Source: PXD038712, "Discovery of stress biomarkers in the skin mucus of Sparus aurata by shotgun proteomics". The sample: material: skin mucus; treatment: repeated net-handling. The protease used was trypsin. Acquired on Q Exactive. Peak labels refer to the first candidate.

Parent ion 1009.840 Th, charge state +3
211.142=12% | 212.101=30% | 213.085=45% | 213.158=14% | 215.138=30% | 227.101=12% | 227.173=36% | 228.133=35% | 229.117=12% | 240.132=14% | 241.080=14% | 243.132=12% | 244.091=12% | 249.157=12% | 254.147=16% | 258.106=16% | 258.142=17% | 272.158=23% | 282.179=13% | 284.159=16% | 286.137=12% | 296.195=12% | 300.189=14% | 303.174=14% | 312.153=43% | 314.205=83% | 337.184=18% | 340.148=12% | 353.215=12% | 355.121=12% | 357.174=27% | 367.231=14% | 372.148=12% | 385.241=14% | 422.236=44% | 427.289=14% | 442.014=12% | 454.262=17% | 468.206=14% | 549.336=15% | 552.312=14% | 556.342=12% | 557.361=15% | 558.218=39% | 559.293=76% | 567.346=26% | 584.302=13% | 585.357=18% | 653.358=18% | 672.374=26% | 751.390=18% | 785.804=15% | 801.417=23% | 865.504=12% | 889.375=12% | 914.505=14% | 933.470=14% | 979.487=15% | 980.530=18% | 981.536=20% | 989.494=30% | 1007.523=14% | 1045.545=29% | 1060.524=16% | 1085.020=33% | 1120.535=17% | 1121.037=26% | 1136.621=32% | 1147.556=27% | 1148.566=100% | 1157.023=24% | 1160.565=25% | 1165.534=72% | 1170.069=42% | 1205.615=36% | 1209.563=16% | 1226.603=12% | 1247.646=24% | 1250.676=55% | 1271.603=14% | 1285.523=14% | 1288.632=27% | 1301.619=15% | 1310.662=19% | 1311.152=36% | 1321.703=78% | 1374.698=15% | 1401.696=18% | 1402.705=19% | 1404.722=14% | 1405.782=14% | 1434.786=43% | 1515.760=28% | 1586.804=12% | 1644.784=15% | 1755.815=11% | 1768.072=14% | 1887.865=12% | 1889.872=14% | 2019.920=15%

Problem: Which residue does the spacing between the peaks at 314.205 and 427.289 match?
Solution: Taking the difference yields 113.084, in agreement with leucine or isoleucine (L/I), residue mass 113.084.

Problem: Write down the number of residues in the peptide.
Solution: The peptide is 26 residues long.

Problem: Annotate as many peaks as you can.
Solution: 422.236 -> y3, 559.293 -> y4, 672.374 -> y5, 801.417 -> y6, 914.505 -> y7, 1045.545 -> y8, 1160.565 -> y9, 1288.632 -> y10, 1401.696 -> y11, 1515.760 -> y12, 1644.784 -> y13, 1887.865 -> y15, 1165.534 -> y19^2, 314.205 -> b3, 427.289 -> b4, 585.357 -> b6, 258.142 -> y2-NH3, 1271.603 -> y10-NH3, 1755.815 -> y14-NH3, 1157.023 -> y19-NH3^2, 296.195 -> b3-H2O, 567.346 -> b6-H2O, 557.361 -> a6, 254.147 -> int LTG-H2O, 272.158 -> int LTG, 312.153 -> int PDV, 357.174 -> int ENL, 372.148 -> int QEN, 385.241 -> int LLTG, 558.218 -> int PDVMD, 1402.705 -> y11 M+1

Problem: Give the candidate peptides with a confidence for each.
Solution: TVLLTGIPDVMDQENLQDMLEIHFQK [secure]

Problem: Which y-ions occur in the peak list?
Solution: y3, y4, y5, y6, y7, y8, y9, y10, y11, y12, y13, y15 and y19.

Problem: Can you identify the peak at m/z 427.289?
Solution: The annotation at m/z 427.289 is b4, which stands for the first 4 residues (TVLL), charge 1+.

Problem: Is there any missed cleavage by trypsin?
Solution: No.